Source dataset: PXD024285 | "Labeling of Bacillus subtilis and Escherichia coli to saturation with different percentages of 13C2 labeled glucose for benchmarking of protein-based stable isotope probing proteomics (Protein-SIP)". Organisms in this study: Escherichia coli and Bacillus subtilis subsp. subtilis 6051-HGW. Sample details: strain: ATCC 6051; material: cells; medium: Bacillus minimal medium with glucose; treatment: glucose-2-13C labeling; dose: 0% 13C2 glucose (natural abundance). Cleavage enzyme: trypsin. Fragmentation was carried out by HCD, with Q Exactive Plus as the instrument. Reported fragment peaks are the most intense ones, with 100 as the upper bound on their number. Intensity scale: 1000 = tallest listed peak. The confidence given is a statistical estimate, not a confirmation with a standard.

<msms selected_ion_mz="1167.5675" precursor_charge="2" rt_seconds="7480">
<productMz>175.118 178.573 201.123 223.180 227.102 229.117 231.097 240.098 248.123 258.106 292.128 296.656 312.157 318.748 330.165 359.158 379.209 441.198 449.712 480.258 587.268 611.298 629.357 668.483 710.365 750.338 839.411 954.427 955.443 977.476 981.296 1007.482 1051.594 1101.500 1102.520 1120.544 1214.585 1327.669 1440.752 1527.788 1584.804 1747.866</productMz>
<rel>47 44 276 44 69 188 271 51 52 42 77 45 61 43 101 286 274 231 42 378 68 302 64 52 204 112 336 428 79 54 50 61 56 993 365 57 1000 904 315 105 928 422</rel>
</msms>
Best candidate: DITEQYGSLLIFDEVMTGFR
Confidence in the match: firm, 99%
Modifications: none
Monoisotopic mass: 2333.1249 Da
Backbone bonds with an ion: 16 of 19
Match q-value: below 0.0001
Source protein: Glutamate-1-semialdehyde 2,1-aminomutase (hemL, P30949)
Taxon: Bacillus subtilis
Neutral mass: 2333.120 Da
Residues whose order the peaks leave open: D1-I2, E4-Q5, G18-F19
Fragment matches:
175.12  y1
201.12  a2
229.12  b2
231.10  TE internal
240.10  EQ-H2O internal
258.11  EQ internal
292.13  QY internal
312.16  b3-H2O
330.17  b3
359.16  TEQ internal
379.21  y3
441.20  b4-H2O
480.26  y4
587.27  b5
611.30  y5
710.37  y6
750.34  b6
839.41  y7
954.43  y8
1101.50  y9
1120.54  b10
1214.59  y10
1327.67  y11
1440.75  y12
1527.79  y13
1584.80  y14
1747.87  y15